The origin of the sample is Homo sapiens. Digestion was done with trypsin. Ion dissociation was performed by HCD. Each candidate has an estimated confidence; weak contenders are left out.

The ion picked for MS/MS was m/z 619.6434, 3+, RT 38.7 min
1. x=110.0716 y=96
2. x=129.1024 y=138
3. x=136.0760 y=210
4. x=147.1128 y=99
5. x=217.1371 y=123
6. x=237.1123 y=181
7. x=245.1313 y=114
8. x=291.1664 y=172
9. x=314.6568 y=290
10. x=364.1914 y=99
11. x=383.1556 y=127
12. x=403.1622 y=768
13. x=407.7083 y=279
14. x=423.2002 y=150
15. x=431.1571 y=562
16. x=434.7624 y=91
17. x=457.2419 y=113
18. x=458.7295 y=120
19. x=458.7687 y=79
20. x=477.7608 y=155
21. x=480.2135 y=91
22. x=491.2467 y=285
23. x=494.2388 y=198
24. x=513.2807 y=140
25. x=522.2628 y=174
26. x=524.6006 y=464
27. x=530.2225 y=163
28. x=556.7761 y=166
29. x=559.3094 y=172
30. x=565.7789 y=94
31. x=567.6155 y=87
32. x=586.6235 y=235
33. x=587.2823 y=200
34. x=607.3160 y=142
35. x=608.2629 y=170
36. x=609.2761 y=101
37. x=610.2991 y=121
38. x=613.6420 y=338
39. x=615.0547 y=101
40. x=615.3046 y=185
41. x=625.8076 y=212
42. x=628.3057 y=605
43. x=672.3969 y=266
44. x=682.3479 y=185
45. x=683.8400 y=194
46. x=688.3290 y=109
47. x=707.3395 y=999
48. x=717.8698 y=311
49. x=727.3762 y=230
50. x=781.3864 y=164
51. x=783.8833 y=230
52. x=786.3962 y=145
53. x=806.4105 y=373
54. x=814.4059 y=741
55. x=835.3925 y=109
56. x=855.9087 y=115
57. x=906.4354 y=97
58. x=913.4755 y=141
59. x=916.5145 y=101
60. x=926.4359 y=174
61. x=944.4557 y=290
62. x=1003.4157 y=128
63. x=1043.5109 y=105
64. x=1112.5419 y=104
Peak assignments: y1 (147.1128), y3 (291.1664), y5 (491.2467), y6 (628.3057), y6^2+ (314.6568), y7 (727.3762), y7^2+ (364.1914), y8 (814.4059), y8^2+ (407.7083), y9 (913.4755), y9^2+ (457.2419), y12^2+ (625.8076), y13^2+ (682.3479), y14^2+ (717.8698), y15^2+ (786.3962), y15^3+ (524.6006), y16^3+ (567.6155), y17^3+ (586.6235), b4 (423.2002), b5 (494.2388), b6 (607.3160), b8 (781.3864), b9 (944.4557), b10 (1043.5109), b10^2+ (522.2628), b11^2+ (565.7789), b13^2+ (683.8400), b15^2+ (783.8833), b17^2+ (855.9087), y6-18 (610.2991), b9-18 (926.4359), b11-18 (1112.5419), b11-18^2+ (556.7761), a2 (129.1024), p-18^3+ (613.6420), imm. H (110.0716), imm. Y (136.0760)
Peptide: VGEHALSSYVSVHAESGK, 99%
Calculated mass: 1855.9064 Da
Precursor error: +1.0 ppm
Bonds covered: 14 of 17
Species: Homo sapiens
Measured neutral mass: 1855.908 Da
Stretches of unproven order: A14-E15, S16-G17